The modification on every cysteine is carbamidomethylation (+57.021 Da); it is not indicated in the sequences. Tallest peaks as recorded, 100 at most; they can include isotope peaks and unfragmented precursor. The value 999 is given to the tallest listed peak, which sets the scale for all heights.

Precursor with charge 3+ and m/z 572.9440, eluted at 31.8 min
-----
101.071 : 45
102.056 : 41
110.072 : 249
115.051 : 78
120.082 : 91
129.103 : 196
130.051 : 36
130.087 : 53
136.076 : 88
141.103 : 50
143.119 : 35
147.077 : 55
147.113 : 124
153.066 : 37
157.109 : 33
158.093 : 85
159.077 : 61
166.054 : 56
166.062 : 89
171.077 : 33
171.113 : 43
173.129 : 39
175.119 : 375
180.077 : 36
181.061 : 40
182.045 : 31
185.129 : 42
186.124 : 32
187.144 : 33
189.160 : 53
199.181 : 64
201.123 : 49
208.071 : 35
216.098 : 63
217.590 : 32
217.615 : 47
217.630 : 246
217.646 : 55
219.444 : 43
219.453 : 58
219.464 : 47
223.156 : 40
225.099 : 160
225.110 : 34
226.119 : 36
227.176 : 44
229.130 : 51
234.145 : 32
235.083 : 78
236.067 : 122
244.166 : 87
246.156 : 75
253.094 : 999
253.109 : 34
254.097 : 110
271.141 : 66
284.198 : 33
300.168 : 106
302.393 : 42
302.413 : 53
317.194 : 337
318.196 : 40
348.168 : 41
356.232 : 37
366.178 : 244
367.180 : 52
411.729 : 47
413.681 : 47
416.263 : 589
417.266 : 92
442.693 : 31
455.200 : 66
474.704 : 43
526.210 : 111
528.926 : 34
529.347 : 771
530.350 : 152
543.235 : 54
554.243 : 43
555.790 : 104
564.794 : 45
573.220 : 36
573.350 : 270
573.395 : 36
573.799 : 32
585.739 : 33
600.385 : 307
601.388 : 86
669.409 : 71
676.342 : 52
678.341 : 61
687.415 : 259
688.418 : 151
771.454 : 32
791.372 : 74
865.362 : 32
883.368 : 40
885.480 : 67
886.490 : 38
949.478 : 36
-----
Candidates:
  DHICK(+114.04)DM(+15.99)SALVAAR, 0.99
PTMs: a diglycine remnant of ubiquitin on K5 and oxidation on M7
Molecular formula: C69H117N23O24S2
Calculated mass: 1715.8083 Da
Precursor mass error: +1.1 ppm
Cleavages seen: 12 of 13
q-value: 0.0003
Observed mass: 1715.810 Da
Residues whose order the peaks leave open: D1-H2
Interpreted peaks: imm H at 110.072; int(VA-CO) at 143.119; y(1)-H2O at 157.109; y(1)-NH3 at 158.093; int(SA) at 159.077; int(VA) at 171.113; y(1) at 175.119; int(AL) at 185.129; a(2) at 225.099; y(2)-NH3 at 229.130; b(2)-H2O at 235.083; y(2) at 246.156; b(2) at 253.094; b(2)+i at 254.097; int(ALV) at 284.198; y(3)-NH3 at 300.168; y(3) at 317.194; y(3)+i at 318.196; b(3)-H2O at 348.168; b(3) at 366.178; b(3)+i at 367.180; y(4) at 416.263; y(4)+i at 417.266; b(4) at 526.210; y(5) at 529.347; y(5)+i at 530.350; b(9)-H2O^2 at 585.739; y(6) at 600.385; y(6)+i at 601.388; y(7)-H2O at 669.409; y(7) at 687.415; y(7)+i at 688.418; b(6)-H2O at 865.362; b(6) at 883.368; y(9)-CH4SO at 885.480; y(9)-CH4SO+i at 886.490; y(9) at 949.478

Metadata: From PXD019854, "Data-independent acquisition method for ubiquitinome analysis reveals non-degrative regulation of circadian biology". Species: Homo sapiens. Experimental condition: strain: U2OS; material: cells; treatment: MG132 (proteasome inhibitor); dose: 10 µM; time: 4 h; medium: DMEM with 10% fetal bovine serum; extract: diGly (K-ε-GG) antibody enrichment; fraction: pool P2. Enzymatic digestion was performed using trypsin. Peptides were fragmented with HCD and the spectra were recorded on Q Exactive.